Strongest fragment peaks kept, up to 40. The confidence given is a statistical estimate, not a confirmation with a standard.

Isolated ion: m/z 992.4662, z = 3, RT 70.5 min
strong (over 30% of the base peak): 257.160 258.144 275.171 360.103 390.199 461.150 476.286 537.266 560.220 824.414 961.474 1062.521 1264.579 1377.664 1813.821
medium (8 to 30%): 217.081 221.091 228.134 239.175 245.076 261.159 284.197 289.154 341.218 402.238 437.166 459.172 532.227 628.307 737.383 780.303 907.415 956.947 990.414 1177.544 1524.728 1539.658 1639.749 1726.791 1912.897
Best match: GILGYTDEDVVSSDFISDTHSSIFDQK
Probability correct: 99%
Modified residues: none
Elemental formula: C130H195N31O49
Mass error: +1.6 ppm
Matched intensity: 80%
Cleavages seen: 17 of 26
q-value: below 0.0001
Protein match: Glyceraldehyde-3-phosphate dehydrogenase (GapC4, Q2TSX2)
Taxon: Phaeodactylum tricornutum
Observed mass: 2974.377 Da
Order taken from the database: G1-L3, Y5-V10, S22-I23, Q26-K27
Matched peaks: 217.081 = int(TD) | 221.091 = int(GY) | 245.076 = int(DE) | 257.160 = y2-H2O | 258.144 = y2-NH3 | 261.159 = int(FI) | 275.171 = y2 | 284.197 = b3 | 341.218 = b4 | 360.103 = int(DED) | 390.199 = y3 | 437.166 = int(GYTD) | 459.172 = int(DEDV) | 461.150 = int(TDED) | 537.266 = y4 | 737.383 = y6 | 824.414 = y7 | 907.415 = y16 2+ | 956.947 = y17 2+ | 961.474 = y8 | 1062.521 = y9 | 1177.544 = y10 | 1264.579 = y11 | 1377.664 = y12 | 1524.728 = y13 | 1639.749 = y14 | 1726.791 = y15 | 1813.821 = y16 | 1912.897 = y17

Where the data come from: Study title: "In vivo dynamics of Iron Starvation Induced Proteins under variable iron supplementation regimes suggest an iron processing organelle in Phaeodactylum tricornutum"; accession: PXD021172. Species of origin: Phaeodactylum tricornutum. Sample conditions: material: cells. Cleaved with trypsin. Data were collected on Q Exactive Plus.